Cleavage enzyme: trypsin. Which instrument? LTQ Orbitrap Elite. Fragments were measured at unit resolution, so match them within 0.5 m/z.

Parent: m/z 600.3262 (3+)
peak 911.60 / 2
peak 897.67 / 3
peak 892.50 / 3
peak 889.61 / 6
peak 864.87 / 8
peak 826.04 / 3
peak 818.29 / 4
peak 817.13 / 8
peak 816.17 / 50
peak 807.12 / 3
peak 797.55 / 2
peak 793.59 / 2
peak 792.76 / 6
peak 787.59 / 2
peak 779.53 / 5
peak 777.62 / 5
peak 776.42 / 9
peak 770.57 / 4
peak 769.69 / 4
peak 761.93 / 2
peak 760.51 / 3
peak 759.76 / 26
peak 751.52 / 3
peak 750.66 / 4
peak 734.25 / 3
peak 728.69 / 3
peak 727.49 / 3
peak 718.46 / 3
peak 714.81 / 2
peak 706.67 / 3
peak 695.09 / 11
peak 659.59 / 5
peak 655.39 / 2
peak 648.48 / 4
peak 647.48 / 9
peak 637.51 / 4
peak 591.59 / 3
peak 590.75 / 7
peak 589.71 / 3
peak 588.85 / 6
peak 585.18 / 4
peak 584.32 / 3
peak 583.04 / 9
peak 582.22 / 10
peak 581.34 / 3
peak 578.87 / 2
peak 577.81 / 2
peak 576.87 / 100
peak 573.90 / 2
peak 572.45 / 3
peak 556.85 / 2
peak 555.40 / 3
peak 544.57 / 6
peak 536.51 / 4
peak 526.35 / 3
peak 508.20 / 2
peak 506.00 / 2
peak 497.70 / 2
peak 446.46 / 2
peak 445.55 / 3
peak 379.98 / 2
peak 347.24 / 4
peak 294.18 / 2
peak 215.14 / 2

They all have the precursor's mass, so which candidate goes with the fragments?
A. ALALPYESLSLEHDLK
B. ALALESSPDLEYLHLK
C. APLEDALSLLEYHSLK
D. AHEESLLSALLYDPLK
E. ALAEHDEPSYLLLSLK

Result: C, APLEDALSLLEYHSLK.

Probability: 0.99
Peak labels: y3 347.24, b5 526.35, b11++ or y15+++ 576.87, y5 647.48, y5 M+1 648.48, y12++ 695.09, y13++ 759.76, y6 776.42, b8 797.55, y14++ 816.17, y15++ 864.87, y7 889.61